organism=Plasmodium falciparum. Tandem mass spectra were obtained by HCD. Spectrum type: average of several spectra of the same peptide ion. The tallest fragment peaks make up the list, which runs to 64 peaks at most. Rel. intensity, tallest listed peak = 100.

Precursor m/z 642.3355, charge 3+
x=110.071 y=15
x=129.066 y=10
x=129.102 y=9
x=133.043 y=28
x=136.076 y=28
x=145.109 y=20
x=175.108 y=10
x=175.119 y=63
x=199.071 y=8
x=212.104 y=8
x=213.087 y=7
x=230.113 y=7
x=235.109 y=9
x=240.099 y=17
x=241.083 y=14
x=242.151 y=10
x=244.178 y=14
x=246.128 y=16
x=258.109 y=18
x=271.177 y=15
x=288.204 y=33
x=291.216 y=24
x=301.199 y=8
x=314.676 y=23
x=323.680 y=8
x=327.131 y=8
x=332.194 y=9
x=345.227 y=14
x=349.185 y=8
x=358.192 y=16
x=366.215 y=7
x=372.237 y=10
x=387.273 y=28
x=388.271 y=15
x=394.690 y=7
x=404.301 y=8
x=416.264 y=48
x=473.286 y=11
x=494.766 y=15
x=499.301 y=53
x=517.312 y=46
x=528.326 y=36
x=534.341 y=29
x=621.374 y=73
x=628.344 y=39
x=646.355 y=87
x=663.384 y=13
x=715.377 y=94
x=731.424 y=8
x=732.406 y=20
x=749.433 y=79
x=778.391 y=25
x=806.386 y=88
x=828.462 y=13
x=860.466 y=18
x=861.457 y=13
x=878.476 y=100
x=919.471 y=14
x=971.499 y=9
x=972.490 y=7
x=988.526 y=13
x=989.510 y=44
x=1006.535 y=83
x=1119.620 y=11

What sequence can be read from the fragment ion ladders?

Precursor record: m/z 642.3355 | charge 3+ | neutral mass 1923.985 Da.

y fragments, read from the C-terminus, starting with one water and one proton (19.018):
y1 175.119: +156.101 = R
y2 288.204: +113.085 = L/I
y3 387.273: +99.069 = V
y4 534.341: +147.068 = F
y5 621.374: +87.033 = S
y6 749.433: +128.059 = Q
y7 878.476: +129.043 = E
y8 1006.535: +128.059 = Q
y9 1119.620: +113.085 = L/I
Subtracting the last y ion from MH+: 805.37 = an open gap

b ladder from the N-terminus, baseline proton = 1.007:
b1 244.178: +243.171 = V with the terminal +144.10
b2 345.227: +101.049 = T
b3 416.264: +71.037 = A
b4 517.312: +101.048 = T
b5 646.355: +129.043 = E
b? 806.386: +160.031 = a gap that could be C + G
b? 919.471: +113.085 = L/I

Combined: [iTRAQ4plex]-VTATE(160.031 Da)LQEQSFVLR. These steps give only the mass of each gap. I and L are not distinguished.

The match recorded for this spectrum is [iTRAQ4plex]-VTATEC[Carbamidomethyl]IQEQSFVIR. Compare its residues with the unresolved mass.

160.031 Da is C[Carbamidomethyl], whose residues add up to 160.031.
Peptide mass: 1923.985 Da (calculated).

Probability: 99%
Ions assigned:
  175.119 y(1)
  288.204 y(2)
  387.273 y(3)
  534.341 y(4)
  621.374 y(5)
  749.433 y(6)
  878.476 y(7)
  1006.535 y(8)
  1119.620 y(9)
  244.178 b(1)
  345.227 b(2)
  416.264 b(3)
  517.312 b(4)
  646.355 b(5)
  806.386 b(6)
  919.471 b(7)
  271.177 y(2)-NH3
  731.424 y(6)-H2O
  732.406 y(6)-NH3
  366.215 y(6)-H2O 2+
  860.466 y(7)-H2O
  861.457 y(7)-NH3
  988.526 y(8)-H2O
  989.510 y(8)-NH3
  494.766 y(8)-H2O 2+
  499.301 b(4)-H2O
  628.344 b(5)-H2O
  388.271 a(3)
  778.391 a(6)
  230.113 internal-QE-CO
  235.109 internal-SF
  240.099 internal-QE-H2O
  242.151 internal-IQ
  258.109 internal-QE
  133.043 imm C(cam)
  145.109 cleaved tag